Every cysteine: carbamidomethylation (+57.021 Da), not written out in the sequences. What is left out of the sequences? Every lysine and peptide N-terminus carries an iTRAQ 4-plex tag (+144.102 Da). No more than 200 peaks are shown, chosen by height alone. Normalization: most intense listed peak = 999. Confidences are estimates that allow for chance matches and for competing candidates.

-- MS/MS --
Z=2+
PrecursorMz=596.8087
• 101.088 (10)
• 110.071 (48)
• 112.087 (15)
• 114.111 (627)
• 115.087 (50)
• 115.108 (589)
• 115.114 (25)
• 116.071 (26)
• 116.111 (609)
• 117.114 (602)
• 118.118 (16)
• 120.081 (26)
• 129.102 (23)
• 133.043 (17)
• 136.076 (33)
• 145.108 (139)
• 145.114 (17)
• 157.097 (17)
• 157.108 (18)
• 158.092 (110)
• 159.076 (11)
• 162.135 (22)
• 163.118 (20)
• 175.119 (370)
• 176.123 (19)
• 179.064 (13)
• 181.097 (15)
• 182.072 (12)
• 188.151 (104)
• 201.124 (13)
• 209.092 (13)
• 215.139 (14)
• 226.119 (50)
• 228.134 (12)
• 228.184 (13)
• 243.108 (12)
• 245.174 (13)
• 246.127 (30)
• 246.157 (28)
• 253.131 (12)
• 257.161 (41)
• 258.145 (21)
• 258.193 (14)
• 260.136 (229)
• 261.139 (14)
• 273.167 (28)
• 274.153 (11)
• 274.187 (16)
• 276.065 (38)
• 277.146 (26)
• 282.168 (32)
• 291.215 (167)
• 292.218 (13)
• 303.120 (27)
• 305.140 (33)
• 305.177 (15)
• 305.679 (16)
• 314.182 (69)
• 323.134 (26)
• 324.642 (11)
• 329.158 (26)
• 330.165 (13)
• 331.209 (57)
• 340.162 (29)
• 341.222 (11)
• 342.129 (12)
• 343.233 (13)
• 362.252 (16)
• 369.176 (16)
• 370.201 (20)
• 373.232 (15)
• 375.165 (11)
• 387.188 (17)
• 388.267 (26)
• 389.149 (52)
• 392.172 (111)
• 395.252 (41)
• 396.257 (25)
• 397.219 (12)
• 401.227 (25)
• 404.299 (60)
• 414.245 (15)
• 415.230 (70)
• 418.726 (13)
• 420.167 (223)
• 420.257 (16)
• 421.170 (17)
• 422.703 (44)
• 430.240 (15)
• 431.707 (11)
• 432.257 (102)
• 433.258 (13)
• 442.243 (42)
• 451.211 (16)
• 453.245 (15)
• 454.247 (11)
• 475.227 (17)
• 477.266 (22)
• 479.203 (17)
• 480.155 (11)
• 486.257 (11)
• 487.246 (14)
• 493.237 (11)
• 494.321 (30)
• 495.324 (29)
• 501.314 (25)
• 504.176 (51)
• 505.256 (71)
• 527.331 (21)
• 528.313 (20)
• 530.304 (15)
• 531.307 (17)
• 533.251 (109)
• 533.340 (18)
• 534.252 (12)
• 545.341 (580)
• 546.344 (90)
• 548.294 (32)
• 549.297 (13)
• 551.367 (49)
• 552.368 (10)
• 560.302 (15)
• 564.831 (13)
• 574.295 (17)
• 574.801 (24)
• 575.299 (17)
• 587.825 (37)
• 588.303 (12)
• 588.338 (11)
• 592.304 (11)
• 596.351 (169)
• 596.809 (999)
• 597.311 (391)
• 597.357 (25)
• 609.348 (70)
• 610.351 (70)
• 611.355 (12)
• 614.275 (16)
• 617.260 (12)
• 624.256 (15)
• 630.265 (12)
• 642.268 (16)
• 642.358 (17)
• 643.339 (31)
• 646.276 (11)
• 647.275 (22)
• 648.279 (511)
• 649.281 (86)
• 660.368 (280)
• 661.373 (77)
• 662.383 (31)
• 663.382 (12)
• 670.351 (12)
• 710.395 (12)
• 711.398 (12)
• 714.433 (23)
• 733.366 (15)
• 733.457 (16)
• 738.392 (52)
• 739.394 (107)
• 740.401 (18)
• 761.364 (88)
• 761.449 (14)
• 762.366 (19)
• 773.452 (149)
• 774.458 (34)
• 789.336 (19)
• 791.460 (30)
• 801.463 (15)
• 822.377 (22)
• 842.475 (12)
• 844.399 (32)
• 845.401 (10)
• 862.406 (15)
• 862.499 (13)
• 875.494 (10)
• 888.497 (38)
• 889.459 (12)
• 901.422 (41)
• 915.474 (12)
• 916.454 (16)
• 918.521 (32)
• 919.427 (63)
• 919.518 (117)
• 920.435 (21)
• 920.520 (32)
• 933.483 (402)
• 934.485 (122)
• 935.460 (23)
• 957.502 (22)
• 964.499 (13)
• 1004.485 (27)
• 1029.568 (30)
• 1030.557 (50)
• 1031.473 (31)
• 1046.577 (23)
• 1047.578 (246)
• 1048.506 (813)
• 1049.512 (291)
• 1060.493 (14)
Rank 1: N(deam)CIDITGVR [0.99]
Modifications: deamidation on N1 | Molecular formula: C46[13C]3H85N14[15N]O17S | Precursor error: -0.9 ppm | Share of listed intensity explained: 64% | Protein: Vesicular integral-membrane protein VIP36 (Lman2, Q9DBH5) | Residues: 240-248 | Organism: Mus musculus | Precursor neutral mass: 1191.603 Da | Order taken from the database: none
What each peak is: {"112.087": "imm R-NH3", "114.111": "tag reporter", "115.108": "tag reporter", "115.114": "tag reporter", "116.111": "tag reporter", "117.114": "tag reporter", "118.118": "tag reporter iso1", "129.102": "int. GV-CO", "133.043": "imm C(cam)", "145.108": "intact tag", "157.097": "int. GV", "157.108": "y1-H2O", "158.092": "y1-NH3", "159.076": "int. TG", "175.119": "y1", "176.123": "y1 iso1", "215.139": "int. IT", "257.161": "y2-NH3", "258.145": "int. TGV", "260.136": "b1", "261.139": "b1 iso1", "274.187": "y2", "314.182": "y3-NH3", "330.165": "int. DIT", "331.209": "y3", "387.188": "int. DITG", "389.149": "int. CID", "392.172": "a2", "414.245": "y4-H2O", "415.230": "y4-NH3", "420.167": "b2", "421.170": "b2 iso1", "432.257": "y4", "433.258": "y4 iso1", "505.256": "a3", "527.331": "y5-H2O", "528.313": "y5-NH3", "533.251": "b3", "534.252": "b3 iso1", "545.341": "y5", "546.344": "y5 iso1", "596.809": "precursor++", "597.311": "precursor++ iso1", "630.265": "b4-H2O", "642.358": "y6-H2O", "643.339": "y6-NH3", "648.279": "b4", "649.281": "b4 iso1", "660.368": "y6", "661.373": "y6 iso1", "733.366": "a5", "761.364": "b5", "762.366": "b5 iso1", "773.452": "y7", "774.458": "y7 iso1", "844.399": "b6-H2O", "845.401": "b6-H2O iso1", "862.406": "b6", "901.422": "b7-H2O", "915.474": "y8-H2O", "916.454": "y8-NH3", "919.427": "b7", "920.435": "b7 iso1", "933.483": "y8", "934.485": "y8 iso1"}

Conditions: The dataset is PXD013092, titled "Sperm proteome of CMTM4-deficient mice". The sample material stems from Mus musculus. Cleaved with trypsin. Instrument for these spectra: Q Exactive.